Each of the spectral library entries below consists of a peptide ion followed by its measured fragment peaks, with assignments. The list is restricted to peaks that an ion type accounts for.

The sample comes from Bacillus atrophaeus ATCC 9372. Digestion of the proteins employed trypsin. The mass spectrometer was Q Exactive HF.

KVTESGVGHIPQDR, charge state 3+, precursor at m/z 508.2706
1065.526:0.05 [y10];
895.459:0.09 [b9];
822.417:0.09 [y7];
765.395:0.04 [y6];
758.399:0.14 [b8];
697.858:0.05 [y13^2];
648.320:0.23 [y12^2];
628.342:0.15 [y5];
515.256:1.00 [y4];
448.235:0.21 [b9^2];
439.721:0.05 [b9-NH3^2];
258.136:0.05 [y4^2];
228.170:0.04 [b2];
201.124:0.07 [internal VT];
195.087:0.03 [internal GH];
175.119:0.15 [y1];
173.128:0.08 [internal VT-CO];
167.093:0.04 [internal GH-CO];
110.072:0.29 [immonium H]
Confidence: confident

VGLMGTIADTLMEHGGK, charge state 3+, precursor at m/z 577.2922
1329.650:0.14 [y13];
1272.621:0.06 [y12];
1171.571:0.25 [y11];
1058.492:1.00 [y10];
1040.489:0.13 [y10-H2O];
987.454:0.64 [y9];
969.447:0.12 [y9-H2O];
872.427:0.44 [y8];
771.375:0.28 [y7];
730.844:0.15 [y14^2];
721.839:0.09 [y14-H2O^2];
665.327:0.21 [y13^2];
658.297:0.54 [y6];
656.316:0.14 [y13-H2O^2];
654.356:0.07 [b7-H2O];
636.814:0.07 [y12^2];
627.808:0.06 [y12-H2O^2];
586.289:0.13 [y11^2];
529.755:0.13 [y10^2];
527.252:0.21 [y5];
398.213:0.38 [y4];
380.203:0.07 [y4-H2O];
302.153:0.06 [internal GLM];
290.116:0.20 [internal MGT];
272.160:0.11 [internal GTI];
272.105:0.18 [internal MGT-H2O];
270.181:0.42 [b3];
261.155:0.26 [y3];
254.149:0.27 [internal GTI-H2O];
215.138:0.11 [internal TI];
204.134:0.06 [y2];
197.128:0.06 [internal TI-H2O];
187.143:0.19 [internal TI-CO];
171.112:0.06 [internal GL];
157.097:0.22 [b2];
147.112:0.14 [y1];
143.118:0.16 [internal GL-CO];
130.086:0.07 [y1-NH3];
129.102:0.29 [a2]
Confidence: confident

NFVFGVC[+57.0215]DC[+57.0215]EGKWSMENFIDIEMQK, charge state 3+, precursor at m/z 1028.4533
1670.729:0.19 [y13];
1484.658:0.20 [y12];
1411.609:0.17 [y23^2];
1397.641:0.14 [y11];
1362.083:0.33 [y22^2];
1288.536:0.27 [y21^2];
1266.581:0.16 [y10];
1210.510:0.11 [y19^2];
1023.512:0.08 [y8];
876.448:0.30 [y7];
763.361:0.34 [y6];
648.337:0.28 [y5];
535.252:0.32 [y4];
517.242:0.09 [y4-H2O];
406.209:0.23 [y3];
361.185:1.00 [b3];
344.160:0.09 [b3-NH3];
343.172:0.11 [b3-H2O];
275.170:0.09 [y2];
262.118:0.81 [b2];
258.143:0.11 [y2-NH3];
234.123:0.90 [a2]
Confidence: confident